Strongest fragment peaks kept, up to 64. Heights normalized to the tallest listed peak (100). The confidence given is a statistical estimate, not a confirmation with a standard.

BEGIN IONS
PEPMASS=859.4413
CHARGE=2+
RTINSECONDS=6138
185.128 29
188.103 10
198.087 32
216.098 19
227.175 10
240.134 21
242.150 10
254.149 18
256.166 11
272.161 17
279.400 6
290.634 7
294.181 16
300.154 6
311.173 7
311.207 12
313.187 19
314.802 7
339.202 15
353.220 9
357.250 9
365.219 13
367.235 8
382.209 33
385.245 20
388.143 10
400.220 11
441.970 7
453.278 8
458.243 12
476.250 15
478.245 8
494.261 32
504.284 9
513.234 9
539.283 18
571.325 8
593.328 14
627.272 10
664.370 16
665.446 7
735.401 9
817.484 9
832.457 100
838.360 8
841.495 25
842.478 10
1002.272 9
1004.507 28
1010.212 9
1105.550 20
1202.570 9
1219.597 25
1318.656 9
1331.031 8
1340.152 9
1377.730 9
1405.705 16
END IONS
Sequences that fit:
1. ALQSVNTGDPAAVEAFK	0.99
Mods: none
Calculated monoisotopic mass: 1716.8683 Da
Cleavages seen: 13 of 16
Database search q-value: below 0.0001
From protein: Type I restriction enzyme endonuclease subunit (hsdR, Q8KBB1)
Residues: 844-860
Taxon: Chlorobaculum tepidum
Annotated peaks:
m/z 294.181: y2
m/z 365.219: y3
m/z 494.261: y4
m/z 593.328: y5
m/z 664.370: y6
m/z 735.401: y7
m/z 832.457: y8
m/z 1004.507: y10
m/z 1105.550: y11
m/z 1219.597: y12
m/z 1318.656: y13
m/z 1405.705: y14
m/z 185.128: b2
m/z 313.187: b3
m/z 400.220: b4
m/z 476.250: y4-18
m/z 1202.570: y12-17
m/z 382.209: b4-18
m/z 188.103: int(QS-28)
m/z 198.087: int(QS-18)
m/z 216.098: int(QS)
m/z 240.134: int(PAA)
m/z 242.150: int(LQ)
m/z 300.154: int(AVE)
m/z 339.202: int(PAAV)
m/z 388.143: int(NTGD)
m/z 539.283: int(PAAVEA)

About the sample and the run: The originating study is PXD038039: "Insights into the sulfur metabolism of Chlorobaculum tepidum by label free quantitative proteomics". Sample source (organism): Chlorobaculum tepidum TLS. Experimental condition: material: whole cell lysate; time: 40 hours post incubation. The digestion used trypsin. Ion dissociation was performed by HCD.